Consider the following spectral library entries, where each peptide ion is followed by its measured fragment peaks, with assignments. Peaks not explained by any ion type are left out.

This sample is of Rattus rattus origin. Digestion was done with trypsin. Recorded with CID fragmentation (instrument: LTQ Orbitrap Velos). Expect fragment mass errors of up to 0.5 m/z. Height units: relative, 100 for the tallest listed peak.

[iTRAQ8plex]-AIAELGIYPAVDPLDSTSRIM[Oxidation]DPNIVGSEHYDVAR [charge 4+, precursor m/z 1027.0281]
489.24	13	b2
689.37	25	b4
690.34	9	b4+i
728.89	32	y13^2
760.24	12	y6
802.29	22	b5
803.30	7	b5+i
859.34	72	b6
860.33	30	b6+i
863.59	37	y23^3
972.37	66	b7
973.35	34	b7+i
990.64	31	y27^3
1033.15	17	y9
1132.04	31	y20^2
1294.59	38	y23^2
1325.18	13	b22^2
1352.07	17	y24^2
1402.06	15	y25^2
1437.52	9	y26^2
1456.70	43	y13
1457.79	25	y13+i
1486.01	100	y27^2
1517.87	15	b12
1518.88	14	b12+i
1567.51	13	y28^2
Chance of being right: 0.99